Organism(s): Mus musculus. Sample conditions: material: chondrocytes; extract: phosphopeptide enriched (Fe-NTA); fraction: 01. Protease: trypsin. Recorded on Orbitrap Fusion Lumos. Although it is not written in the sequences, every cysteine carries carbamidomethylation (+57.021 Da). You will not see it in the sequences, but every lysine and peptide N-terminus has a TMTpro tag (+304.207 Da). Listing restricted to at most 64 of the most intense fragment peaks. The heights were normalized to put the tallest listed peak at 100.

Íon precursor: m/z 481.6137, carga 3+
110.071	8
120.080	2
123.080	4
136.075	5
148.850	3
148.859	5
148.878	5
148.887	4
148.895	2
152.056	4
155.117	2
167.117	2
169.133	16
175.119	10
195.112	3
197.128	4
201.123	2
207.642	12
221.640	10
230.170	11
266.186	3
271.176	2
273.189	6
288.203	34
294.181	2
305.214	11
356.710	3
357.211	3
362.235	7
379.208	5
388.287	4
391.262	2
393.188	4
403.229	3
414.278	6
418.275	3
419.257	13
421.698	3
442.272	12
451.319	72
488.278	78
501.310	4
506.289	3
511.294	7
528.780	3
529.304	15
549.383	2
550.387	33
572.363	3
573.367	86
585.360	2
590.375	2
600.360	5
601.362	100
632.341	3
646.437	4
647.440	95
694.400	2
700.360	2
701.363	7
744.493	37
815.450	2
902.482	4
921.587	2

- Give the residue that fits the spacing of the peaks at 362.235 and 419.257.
  The residue mass of glycine (G) is 57.021, which matches the gap of 57.022.

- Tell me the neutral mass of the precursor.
  A neutral mass of 1441.819 Da follows from (m/z − 1.00728) × 3.

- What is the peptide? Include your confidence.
  GGS[Phospho]LPPVK (99%)

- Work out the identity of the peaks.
  b4-H3PO4 = 601.36, y3 = 647.44, b3-H3PO4 = 488.28, y1 = 451.32, y4 = 744.49, y2 = 550.39, int PV-CO = 169.13, b2 = 419.26, intact tag = 305.21, b1 = 362.24, int PV = 197.13, int PP = 195.11, a2 = 391.26, int PP-CO = 167.12, int PPV = 294.18

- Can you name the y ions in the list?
  y1, y2, y3 and y4.

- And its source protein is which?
  Metastasis-associated protein MTA1 (Mta1, Q8K4B0), residues 637 to 644.

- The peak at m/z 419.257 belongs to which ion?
  m/z 419.257 is assigned as b2, that is, the first 2 residues (GG), charge 1+.